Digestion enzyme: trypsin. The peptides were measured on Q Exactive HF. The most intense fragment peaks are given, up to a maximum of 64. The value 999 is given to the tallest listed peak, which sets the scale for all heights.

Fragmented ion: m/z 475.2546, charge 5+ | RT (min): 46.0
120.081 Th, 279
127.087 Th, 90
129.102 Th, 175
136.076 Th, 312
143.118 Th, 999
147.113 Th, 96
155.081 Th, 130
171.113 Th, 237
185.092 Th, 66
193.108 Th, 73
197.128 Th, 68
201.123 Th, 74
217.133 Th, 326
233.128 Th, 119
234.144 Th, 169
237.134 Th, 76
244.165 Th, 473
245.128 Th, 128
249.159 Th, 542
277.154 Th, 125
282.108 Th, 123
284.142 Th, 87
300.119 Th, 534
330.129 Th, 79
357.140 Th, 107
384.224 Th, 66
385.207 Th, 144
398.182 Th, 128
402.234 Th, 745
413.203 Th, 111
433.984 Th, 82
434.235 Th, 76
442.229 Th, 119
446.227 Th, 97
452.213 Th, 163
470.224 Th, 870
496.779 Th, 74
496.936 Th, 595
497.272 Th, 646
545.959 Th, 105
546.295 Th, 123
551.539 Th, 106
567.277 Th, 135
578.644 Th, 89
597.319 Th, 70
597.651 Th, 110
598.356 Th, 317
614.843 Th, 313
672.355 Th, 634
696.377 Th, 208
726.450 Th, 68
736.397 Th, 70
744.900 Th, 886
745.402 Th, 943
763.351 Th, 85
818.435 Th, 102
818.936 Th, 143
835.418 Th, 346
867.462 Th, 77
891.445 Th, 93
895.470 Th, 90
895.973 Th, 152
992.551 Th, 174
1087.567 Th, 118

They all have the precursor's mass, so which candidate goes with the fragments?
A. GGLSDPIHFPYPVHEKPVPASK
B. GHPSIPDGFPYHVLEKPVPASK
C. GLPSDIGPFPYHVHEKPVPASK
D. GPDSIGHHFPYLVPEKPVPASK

C
Matching b and y ions: 7 for A, 5 for B, 17 for C and 8 for D.

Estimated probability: 0.99
Annotation:
147.113 → y1 +K
234.144 → y2 +S
402.234 → y4 +PA
598.356 → y6 +PV
726.450 → y7 +K
992.551 → y9 +HE
496.779 → y9^2+
614.843 → y11^2+ +HV
696.377 → y12^2+ +Y
744.900 → y13^2+ +P
496.936 → y13^3+
818.435 → y14^2+ +F
545.959 → y14^3+
895.470 → y16^2+ +GP
597.319 → y16^3+
171.113 → b2 +GL
470.224 → b5 +PSD
129.102 → y1-H2O
384.224 → y4-H2O
385.207 → y4-NH3
193.108 → y4-NH3^2+
452.213 → b5-H2O
143.118 → a2
442.229 → a5
127.087 → internal GP-CO
155.081 → internal GP
185.092 → internal PS
197.128 → internal PV
217.133 → internal PF-CO
237.134 → internal HV
245.128 → internal PF
282.108 → internal PSD-H2O
300.119 → internal PSD
398.182 → internal PYH
413.203 → internal LPSD
567.277 → internal PSDIGP
763.351 → internal PYHVHE
120.081 → immonium F
136.076 → immonium Y
497.272 → y13^3+ M+1
546.295 → y14^3+ M+1
597.651 → y16^3+ M+1
745.402 → y13^2+ M+1
818.936 → y14^2+ M+1
895.973 → y16^2+ M+1